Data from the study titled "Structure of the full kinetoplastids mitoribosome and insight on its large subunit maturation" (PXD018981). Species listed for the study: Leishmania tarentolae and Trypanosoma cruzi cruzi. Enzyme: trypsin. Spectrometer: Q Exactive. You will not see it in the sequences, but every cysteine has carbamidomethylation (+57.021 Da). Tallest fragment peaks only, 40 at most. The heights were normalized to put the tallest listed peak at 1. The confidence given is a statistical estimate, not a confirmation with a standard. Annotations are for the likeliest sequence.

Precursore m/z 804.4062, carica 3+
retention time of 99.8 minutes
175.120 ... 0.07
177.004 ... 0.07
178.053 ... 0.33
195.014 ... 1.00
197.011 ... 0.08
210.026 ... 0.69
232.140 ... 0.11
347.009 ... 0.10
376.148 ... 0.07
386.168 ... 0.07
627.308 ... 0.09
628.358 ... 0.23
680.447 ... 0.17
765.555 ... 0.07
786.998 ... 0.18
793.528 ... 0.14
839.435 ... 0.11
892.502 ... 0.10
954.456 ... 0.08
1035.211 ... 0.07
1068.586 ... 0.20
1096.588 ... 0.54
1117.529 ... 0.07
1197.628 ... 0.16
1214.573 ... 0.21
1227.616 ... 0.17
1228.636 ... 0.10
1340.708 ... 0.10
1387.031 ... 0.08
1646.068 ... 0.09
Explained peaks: 839.435 (y7); 954.456 (y8 +D); 1117.529 (y9 +Y); 1214.573 (y10 +P); 680.447 (b6); 793.528 (b7 +L); 1068.586 (b9 +CD); 1197.628 (b10 +E); 376.148 (int. PYD)
Proposed peptides:
  LVRPTLLCDEPYDFNRTSSK	good, 90%
Modified residues: only the fixed ones | Molecular formula: C105H167N29O34S | Calculated mass: 2410.1951 Da | Precursor error: +0.7 ppm | Backbone bonds with an ion: 7 of 19 | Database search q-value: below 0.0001 | Organism: Leishmania tarentolae | Precursor neutral mass: 2410.197 Da